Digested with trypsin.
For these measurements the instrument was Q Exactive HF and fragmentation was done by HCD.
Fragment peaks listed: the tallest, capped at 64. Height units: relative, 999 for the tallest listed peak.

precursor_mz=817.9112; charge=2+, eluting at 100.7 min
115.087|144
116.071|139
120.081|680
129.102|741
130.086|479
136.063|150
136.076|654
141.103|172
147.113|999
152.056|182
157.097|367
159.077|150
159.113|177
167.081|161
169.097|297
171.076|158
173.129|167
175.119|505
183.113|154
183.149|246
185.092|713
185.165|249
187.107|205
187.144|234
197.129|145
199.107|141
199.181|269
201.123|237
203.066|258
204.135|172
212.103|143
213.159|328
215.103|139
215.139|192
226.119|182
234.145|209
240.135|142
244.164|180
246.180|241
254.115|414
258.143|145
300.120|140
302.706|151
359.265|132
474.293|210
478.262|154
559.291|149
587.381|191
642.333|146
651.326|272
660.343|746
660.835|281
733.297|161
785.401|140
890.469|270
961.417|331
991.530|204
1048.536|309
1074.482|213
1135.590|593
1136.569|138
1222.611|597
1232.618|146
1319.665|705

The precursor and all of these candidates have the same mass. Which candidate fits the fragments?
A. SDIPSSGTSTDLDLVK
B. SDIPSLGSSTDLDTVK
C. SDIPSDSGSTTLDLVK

A
Counting the matched b and y ions gives 13 for A, 7 for B and 10 for C.

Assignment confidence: confident, 99%
Labelled peaks:
147.11: y1
660.34: y13++
129.10: y1-H2O
1319.67: y13
1222.61: y12
1135.59: y11
130.09: y1-NH3
1048.54: y10
651.33: y13-H2O++
890.47: y8
203.07: b2
246.18: y2
474.29: y4
991.53: y9
587.38: y5
559.29: y11-H2O++
359.27: y3